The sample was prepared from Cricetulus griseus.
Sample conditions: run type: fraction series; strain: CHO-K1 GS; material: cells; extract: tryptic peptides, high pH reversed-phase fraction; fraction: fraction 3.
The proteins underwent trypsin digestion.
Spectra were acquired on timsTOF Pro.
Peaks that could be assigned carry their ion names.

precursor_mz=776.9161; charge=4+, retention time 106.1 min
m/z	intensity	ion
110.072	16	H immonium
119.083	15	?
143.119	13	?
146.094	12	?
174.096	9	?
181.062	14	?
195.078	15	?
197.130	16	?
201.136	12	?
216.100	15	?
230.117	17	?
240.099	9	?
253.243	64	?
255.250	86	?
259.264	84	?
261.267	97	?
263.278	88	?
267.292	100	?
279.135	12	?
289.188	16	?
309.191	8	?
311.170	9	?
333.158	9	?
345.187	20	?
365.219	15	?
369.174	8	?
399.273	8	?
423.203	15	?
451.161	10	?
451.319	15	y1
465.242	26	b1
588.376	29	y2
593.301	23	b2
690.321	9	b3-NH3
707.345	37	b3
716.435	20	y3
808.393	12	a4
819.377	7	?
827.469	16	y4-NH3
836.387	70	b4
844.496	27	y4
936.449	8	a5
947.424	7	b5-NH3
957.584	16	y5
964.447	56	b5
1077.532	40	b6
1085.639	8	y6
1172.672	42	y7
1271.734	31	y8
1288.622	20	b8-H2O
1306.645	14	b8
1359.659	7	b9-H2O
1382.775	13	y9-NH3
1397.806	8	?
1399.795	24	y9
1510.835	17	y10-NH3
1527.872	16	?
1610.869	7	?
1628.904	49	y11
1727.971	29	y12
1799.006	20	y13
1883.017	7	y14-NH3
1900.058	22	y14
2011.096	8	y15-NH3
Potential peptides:
#1 [TMTpro]-C[Carbamidomethyl]QNEQLQTAVTQQVSQIQQHK[TMTpro] (confidence 99%)
Mods: a TMTpro tag on the N-terminus, carbamidomethylation on C1 and a TMTpro tag on K21 | Calculated mass: 3103.6330 Da | Mass error: +0.7 ppm | Bonds covered: 19 of 20 | Precursor neutral mass: 3103.635 Da